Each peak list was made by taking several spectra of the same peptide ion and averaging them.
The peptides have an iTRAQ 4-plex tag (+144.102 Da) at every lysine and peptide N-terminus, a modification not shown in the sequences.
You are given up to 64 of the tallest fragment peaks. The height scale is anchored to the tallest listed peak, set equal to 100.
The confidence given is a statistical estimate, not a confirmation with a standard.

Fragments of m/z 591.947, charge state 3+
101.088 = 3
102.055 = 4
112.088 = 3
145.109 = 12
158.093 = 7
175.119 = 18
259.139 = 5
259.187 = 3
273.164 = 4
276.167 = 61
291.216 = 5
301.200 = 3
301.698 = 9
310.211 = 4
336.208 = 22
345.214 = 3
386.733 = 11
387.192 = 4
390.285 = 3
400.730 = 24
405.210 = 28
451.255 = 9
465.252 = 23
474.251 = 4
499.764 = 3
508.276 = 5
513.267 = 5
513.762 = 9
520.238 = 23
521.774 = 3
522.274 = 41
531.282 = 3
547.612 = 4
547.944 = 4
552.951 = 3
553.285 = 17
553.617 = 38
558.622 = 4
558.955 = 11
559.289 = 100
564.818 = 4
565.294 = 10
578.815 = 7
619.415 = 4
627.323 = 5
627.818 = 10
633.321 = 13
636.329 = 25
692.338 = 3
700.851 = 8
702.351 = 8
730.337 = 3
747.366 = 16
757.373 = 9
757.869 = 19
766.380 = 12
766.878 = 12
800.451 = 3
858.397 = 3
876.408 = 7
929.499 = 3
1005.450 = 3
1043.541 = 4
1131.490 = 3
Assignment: QKGS[+79.9663]EENLDETR - 99%
Modified residues: phosphorylation on S4
Monoisotopic mass: 1772.8186 Da
Explained intensity: 66%
Bonds covered: 9 of 11
Protein: Alpha-adducin (Add1, Q9QYC0)
Organism: Mus musculus
What each peak is:
- 175.119: y1
- 276.167: y2
- 405.210: y3
- 520.238: y4
- 633.321: y5
- 747.366: y6
- 876.408: y7
- 1005.450: y8
- 301.698: b3++
- 158.093: y1-NH3
- 259.139: y2-NH3
- 730.337: y6-NH3
- 858.397: y7-H2O
- 1131.490: y10-H3PO4
- 702.351: y11-H3PO4++
- 336.208: b4-H3PO4++
- 800.451: b5-H3PO4
- 400.730: b5-H3PO4++
- 929.499: b6-H3PO4
- 465.252: b6-H3PO4++
- 1043.541: b7-H3PO4
- 522.274: b7-H3PO4++
- 578.815: b8-H3PO4++
- 636.329: b9-H3PO4++
- 700.851: b10-H3PO4++
- 559.289: parent-H3PO4+++
- 102.055: imm. E
- 112.088: imm. R-NH3
- 145.109: cleaved tag

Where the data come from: The sample originates from Mus musculus. Ion dissociation was performed by HCD.